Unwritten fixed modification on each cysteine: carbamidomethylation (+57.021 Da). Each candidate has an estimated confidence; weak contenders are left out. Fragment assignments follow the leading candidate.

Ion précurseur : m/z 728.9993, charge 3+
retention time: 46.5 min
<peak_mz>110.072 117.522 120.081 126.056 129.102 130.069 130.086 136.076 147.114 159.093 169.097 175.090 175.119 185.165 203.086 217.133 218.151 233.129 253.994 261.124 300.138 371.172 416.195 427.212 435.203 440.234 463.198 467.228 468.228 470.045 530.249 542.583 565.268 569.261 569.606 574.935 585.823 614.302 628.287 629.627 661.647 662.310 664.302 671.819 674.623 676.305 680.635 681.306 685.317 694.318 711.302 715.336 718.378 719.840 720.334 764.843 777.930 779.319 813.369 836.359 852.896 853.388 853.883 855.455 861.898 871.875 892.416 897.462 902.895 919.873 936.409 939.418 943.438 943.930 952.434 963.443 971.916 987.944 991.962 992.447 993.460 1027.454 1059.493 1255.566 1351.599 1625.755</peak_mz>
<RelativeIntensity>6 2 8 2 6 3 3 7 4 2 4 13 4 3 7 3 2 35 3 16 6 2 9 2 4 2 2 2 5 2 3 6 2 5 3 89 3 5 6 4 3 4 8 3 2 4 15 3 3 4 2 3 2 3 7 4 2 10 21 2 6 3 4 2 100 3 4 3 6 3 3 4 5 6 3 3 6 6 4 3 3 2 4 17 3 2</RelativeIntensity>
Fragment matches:
m/z 175.12: y1 +R
m/z 664.30: y6
m/z 779.32: y7 +D
m/z 892.42: y8 +L
m/z 1255.57: y11 +PEH
m/z 628.29: y11 2+
m/z 764.84: y13 2+ +CI
m/z 1625.76: y14 +P
m/z 813.37: y14 2+
m/z 943.44: y16 2+ +YP
m/z 991.96: y17 2+ +P
m/z 685.32: y18 3+ +A
m/z 203.09: b2 +MA
m/z 300.14: b3 +P
m/z 463.20: b4 +Y
m/z 1027.45: b9
m/z 861.90: b15 2+
m/z 1351.60: y12-NH3
m/z 676.31: y12-NH3 2+
m/z 852.90: y15-H2O 2+
m/z 853.39: b15-NH3 2+
m/z 175.09: a2
m/z 435.20: a4
m/z 169.10: internal AP
m/z 233.13: internal PY-CO
m/z 261.12: internal PY
m/z 371.17: internal PCI
m/z 468.23: internal PPCI
m/z 110.07: imm H
m/z 136.08: imm Y
m/z 853.88: b15-NH3 2+ iso1
Top hit: MAPYPPCIPEHLDSNSSNR 0.99
Mods: only the fixed ones | Formula: C92H141N27O31S2 | Precursor mass error: +1.5 ppm | Share of listed intensity explained: 52% | Backbone bonds with an ion: 13 of 18 | From protein: Diacylglycerol lipase-beta (Daglb, Q91WC9) | Neutral mass: 2183.976 Da | Order taken from the database: C7-I8, E10-H11, S14-N15, S16-N18

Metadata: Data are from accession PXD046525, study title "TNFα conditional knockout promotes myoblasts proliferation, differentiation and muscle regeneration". Sample origin: Mus musculus. The study asks how loss of TNFα in muscle affects myoblast differentiation and which proteins in the TNFα pathway change. Primary myoblasts from floxed control and TNFα conditional knockout mice were differentiated for 2 days, and their nuclear and cytoplasmic proteins were profiled separately. The sample: material: primary myoblasts; genotype: floxed control (Tnf flox); time: 2 days differentiation; extract: cytoplasmic protein fraction. The digest was prepared with trypsin. Fragmentation was carried out by HCD, with Orbitrap Exploris 480 as the instrument.